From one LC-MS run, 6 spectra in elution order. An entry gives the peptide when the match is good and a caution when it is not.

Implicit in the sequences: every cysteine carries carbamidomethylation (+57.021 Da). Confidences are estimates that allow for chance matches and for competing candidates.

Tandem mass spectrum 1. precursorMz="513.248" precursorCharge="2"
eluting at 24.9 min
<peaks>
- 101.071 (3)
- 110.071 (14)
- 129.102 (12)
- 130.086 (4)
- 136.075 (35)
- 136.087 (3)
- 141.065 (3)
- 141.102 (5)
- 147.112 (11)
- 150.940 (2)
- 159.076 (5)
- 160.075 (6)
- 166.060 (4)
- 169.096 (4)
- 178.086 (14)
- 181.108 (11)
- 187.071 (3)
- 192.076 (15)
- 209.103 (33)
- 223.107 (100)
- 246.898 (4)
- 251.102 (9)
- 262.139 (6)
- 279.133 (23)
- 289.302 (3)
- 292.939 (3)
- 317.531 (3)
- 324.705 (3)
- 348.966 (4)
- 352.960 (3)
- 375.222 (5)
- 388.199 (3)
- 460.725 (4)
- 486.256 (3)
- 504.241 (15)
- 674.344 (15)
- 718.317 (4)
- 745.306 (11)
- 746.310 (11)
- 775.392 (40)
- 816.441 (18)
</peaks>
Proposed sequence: SYTGNQLDK
Assignment confidence: 0.85
Other possibilities: another sequence or form - 0.15
Mods: none | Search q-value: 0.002 | Residues the ladder does not order: S1-Y2, G4-Q6
What each peak is: 147.112 = y1; 262.139 = y2; 375.222 = y3; 674.344 = y6; 775.392 = y7; 388.199 = y7++; 251.102 = b2; 129.102 = y1-H2O; 130.086 = y1-NH3; 486.256 = y4-NH3; 460.725 = y8-H2O++; 223.107 = a2; 504.241 = p-H2O++; 141.065 = int(TG-H2O); 159.076 = int(TG); 101.071 = imm Q; 136.075 = imm Y

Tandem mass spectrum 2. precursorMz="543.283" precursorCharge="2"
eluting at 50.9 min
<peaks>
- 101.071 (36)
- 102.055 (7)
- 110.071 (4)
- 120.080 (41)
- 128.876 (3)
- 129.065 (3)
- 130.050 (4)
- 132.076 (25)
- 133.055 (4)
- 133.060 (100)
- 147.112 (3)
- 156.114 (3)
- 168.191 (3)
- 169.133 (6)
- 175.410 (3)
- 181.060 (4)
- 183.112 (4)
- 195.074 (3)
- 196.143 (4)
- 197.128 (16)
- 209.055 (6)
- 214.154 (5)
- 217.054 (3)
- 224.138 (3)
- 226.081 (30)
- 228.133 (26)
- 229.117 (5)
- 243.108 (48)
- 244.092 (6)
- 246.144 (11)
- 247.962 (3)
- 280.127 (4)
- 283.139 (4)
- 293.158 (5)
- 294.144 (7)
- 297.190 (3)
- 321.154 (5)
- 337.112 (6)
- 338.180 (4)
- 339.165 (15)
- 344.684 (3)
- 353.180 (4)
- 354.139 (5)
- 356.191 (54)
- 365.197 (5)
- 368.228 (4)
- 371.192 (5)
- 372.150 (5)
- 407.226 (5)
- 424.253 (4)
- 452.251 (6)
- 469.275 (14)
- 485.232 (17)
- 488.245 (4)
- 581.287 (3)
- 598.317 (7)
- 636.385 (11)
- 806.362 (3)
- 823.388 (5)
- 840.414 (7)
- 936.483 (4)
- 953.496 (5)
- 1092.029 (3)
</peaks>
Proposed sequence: unassigned

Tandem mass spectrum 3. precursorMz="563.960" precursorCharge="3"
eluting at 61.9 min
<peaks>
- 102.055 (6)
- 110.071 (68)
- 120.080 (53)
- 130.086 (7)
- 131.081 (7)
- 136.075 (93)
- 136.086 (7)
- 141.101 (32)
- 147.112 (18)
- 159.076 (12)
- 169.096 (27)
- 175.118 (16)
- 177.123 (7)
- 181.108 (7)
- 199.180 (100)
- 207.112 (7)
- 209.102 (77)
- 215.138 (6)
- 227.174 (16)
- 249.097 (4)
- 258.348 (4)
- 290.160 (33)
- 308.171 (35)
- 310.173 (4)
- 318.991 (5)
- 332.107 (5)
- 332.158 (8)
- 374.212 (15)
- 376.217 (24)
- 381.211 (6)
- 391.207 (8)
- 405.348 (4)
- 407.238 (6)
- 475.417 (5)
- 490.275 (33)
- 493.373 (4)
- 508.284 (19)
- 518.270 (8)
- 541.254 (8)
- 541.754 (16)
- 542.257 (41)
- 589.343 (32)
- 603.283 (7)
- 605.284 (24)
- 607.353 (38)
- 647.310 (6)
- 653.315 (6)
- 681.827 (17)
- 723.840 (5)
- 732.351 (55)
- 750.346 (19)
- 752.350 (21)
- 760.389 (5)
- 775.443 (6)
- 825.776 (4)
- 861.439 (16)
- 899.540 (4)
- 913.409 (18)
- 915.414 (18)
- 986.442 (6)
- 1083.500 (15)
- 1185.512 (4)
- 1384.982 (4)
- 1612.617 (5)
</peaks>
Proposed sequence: LITGSEDLTLEHAYK
Assignment confidence: 0.99
Mods: none | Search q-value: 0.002 | Residues the ladder does not order: S5-L8
What each peak is: 147.112 = y1; 310.173 = y2; 381.211 = y3; 518.270 = y4; 647.310 = y5; 760.389 = y6; 861.439 = y7; 653.315 = y11++; 681.827 = y12++; 732.351 = y13++; 227.174 = b2; 130.086 = y1-NH3; 723.840 = y13-NH3++; 199.180 = a2; 332.107 = int(SED); 102.055 = imm E; 110.071 = imm H; 136.075 = imm Y

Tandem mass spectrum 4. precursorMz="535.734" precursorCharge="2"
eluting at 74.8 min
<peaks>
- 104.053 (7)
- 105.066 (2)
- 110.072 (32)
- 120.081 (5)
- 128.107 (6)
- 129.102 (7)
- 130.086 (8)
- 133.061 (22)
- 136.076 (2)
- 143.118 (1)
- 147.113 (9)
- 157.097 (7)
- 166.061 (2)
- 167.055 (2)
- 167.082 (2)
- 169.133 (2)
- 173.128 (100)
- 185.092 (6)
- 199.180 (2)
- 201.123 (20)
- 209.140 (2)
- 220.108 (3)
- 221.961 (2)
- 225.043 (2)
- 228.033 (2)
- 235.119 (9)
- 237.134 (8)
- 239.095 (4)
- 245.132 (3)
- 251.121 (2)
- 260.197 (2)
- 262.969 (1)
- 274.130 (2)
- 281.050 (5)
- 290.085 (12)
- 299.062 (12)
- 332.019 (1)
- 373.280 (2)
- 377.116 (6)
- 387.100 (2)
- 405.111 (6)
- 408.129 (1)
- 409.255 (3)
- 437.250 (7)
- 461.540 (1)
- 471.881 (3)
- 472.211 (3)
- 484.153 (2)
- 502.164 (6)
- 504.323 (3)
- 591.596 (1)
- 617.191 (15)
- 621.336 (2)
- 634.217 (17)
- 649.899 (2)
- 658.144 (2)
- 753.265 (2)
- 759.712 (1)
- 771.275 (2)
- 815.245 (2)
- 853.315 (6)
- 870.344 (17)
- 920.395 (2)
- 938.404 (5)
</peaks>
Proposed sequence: no confident match

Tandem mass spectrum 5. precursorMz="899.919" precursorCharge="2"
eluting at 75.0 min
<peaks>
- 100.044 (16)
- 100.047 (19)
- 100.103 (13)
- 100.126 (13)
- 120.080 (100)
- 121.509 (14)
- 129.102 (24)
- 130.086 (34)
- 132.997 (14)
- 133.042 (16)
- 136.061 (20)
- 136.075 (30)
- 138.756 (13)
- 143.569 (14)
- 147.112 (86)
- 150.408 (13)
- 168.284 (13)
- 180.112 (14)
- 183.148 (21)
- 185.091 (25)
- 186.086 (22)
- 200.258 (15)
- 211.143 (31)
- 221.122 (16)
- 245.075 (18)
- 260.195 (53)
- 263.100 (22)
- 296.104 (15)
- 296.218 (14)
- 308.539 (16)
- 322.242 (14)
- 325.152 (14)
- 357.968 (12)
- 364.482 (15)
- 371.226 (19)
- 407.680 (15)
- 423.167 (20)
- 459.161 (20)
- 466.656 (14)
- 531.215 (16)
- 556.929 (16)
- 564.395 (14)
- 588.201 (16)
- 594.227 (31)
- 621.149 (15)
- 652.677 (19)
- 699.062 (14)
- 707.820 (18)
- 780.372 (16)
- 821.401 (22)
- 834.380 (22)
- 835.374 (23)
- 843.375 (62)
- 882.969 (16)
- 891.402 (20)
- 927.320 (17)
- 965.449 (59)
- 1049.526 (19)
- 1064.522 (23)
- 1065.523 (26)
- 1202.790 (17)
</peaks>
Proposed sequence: LPSNCYVGQEFDEIK
Assignment confidence: 0.95
Mods: only the fixed ones | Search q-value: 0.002 | Residues the ladder does not order: S3-Y6, E10-E13
What each peak is: 147.112 = y1; 260.195 = y2; 780.372 = y6; 965.449 = y8; 1064.522 = y9; 843.375 = y14++; 211.143 = b2; 834.380 = b7; 891.402 = b8; 129.102 = y1-H2O; 130.086 = y1-NH3; 371.226 = y3-H2O; 183.148 = a2; 185.091 = int(PS); 186.086 = int(GQ); 245.075 = int(DE); 263.100 = int(FD); 423.167 = int(CYV); 459.161 = int(PSNC); 120.080 = imm F; 133.042 = imm C(cam); 136.075 = imm Y; 1065.523 = y9 iso1

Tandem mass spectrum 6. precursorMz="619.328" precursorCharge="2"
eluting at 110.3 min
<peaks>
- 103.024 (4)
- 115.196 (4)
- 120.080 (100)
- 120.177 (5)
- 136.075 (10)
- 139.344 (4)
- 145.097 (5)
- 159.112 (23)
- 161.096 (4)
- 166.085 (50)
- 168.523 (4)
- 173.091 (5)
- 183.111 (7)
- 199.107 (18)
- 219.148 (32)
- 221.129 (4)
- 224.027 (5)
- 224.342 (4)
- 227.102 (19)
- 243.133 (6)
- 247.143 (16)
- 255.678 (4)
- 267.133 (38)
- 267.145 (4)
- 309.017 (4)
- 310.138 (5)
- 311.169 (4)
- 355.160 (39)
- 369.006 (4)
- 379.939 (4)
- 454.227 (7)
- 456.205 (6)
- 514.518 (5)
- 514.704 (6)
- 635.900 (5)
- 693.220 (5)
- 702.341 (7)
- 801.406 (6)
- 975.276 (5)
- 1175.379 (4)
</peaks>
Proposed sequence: unassigned

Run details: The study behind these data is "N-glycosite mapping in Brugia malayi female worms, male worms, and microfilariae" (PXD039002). Sample source (organism): Brugia malayi. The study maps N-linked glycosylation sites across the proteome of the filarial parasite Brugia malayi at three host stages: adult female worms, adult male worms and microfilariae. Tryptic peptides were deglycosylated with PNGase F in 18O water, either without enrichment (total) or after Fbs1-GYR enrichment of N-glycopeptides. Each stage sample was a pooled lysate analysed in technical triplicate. Recorded for this sample: material: whole worms; time: adult female; treatment: PNGase F deglycosylation in 18O water; extract: total tryptic peptides (no enrichment). The peptides result from digestion with trypsin. Measured on Q Exactive (HCD).